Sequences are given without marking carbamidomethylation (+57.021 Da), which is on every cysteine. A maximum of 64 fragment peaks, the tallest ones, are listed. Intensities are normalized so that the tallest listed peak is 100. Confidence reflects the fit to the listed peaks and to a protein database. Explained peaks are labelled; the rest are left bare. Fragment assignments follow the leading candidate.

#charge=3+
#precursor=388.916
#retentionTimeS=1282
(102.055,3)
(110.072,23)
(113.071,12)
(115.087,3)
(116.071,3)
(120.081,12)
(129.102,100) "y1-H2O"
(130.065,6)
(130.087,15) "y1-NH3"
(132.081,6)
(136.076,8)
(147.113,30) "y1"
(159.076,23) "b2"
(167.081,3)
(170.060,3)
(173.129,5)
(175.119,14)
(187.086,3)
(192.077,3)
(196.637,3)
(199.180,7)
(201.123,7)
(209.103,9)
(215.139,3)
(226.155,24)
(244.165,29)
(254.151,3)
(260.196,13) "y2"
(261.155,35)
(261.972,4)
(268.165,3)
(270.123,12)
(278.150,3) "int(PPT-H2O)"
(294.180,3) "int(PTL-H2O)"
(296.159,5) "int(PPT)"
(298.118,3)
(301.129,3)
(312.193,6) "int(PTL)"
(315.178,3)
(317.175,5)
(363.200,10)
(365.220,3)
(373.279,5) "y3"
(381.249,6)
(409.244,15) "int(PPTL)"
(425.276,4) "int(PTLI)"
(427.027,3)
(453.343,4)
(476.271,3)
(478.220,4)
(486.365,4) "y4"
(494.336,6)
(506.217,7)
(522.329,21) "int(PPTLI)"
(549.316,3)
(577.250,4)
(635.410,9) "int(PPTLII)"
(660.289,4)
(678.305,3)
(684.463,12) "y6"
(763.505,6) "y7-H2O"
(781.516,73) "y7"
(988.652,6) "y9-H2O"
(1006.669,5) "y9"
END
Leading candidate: ASPKPPTLIIK (confidence 0.99)
Chemical formula: C55H97N13O14
Monoisotopic mass: 1163.7278 Da
Share of listed intensity explained: 53%
Backbone bonds with an ion: 7 of 10
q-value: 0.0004
Order not fixed by the main ion series: A1-S2, P3-K4, P6-T7

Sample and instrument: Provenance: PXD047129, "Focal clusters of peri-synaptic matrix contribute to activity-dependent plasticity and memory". The sample material stems from Mus musculus. Digest: trypsin. The measurements were made on Q Exactive HF.